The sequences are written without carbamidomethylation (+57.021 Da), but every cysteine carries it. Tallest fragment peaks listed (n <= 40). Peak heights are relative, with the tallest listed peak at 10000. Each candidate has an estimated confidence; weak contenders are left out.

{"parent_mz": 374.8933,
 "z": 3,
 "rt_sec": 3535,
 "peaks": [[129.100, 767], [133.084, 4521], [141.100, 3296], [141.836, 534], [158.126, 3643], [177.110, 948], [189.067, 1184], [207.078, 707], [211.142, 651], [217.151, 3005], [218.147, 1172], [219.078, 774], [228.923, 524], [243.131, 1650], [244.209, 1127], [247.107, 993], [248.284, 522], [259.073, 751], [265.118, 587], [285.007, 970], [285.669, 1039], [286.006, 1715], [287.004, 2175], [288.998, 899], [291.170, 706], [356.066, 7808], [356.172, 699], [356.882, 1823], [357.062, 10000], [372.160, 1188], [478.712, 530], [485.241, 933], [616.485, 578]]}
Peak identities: 218.147 y(2) | 243.131 b(4)^2+ | 372.160 b(3)
Candidate: SFHLLPPIAK - probable
Calculated monoisotopic mass: 1121.6597 Da; Mass error: -1.5 ppm; Matched intensity: 7%; Cleavages seen: 3 of 9; Measured neutral mass: 1121.658 Da; Order not shown by the fragments: S1-H3, L5-I8, A9-K10

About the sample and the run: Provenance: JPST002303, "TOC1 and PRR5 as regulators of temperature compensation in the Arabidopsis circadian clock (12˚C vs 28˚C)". Organism(s): Arabidopsis thaliana. The peptides result from digestion with trypsin. Spectra from Orbitrap Exploris 480, fragmentation method HCD.